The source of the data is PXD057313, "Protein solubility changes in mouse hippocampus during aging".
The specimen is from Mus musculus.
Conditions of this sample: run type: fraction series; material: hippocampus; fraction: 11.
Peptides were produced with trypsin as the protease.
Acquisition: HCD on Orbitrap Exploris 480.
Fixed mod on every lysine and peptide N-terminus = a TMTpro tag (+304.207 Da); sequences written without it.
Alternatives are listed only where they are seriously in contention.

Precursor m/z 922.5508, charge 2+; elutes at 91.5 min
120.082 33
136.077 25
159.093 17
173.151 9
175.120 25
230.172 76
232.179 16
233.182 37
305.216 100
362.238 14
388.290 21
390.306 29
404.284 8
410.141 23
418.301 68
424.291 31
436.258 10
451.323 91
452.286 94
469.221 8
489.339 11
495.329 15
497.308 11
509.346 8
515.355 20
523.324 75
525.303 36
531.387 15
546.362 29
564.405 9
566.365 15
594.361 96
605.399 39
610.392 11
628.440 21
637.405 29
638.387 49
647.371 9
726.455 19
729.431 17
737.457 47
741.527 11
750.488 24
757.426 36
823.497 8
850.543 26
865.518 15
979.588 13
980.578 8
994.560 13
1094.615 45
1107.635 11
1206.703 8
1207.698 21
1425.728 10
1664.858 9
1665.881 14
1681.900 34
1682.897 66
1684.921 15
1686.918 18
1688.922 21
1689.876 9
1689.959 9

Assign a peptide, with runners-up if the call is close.
  GYIVIEDLWK 99%

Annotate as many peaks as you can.
305.216 is cleaved tag; 451.323 is y1; 638.387 is b3; 737.457 is b4; 1094.615 is b7; 525.303 is b2; 637.405 is y2; 850.543 is b5; 136.077 is Imm-Y; 750.488 is y3; 1207.698 is b8; 159.093 is Imm-W; 865.518 is y4; 362.238 is b1; 994.560 is y5; 979.588 is b6; 610.392 is a3; 497.308 is a2; 1206.703 is y7

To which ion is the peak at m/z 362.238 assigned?
m/z 362.238: b1, the first residue (G), charge 1+.

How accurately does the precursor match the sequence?
The calculated m/z comes out at 922.5443, for an error of +7.0 ppm.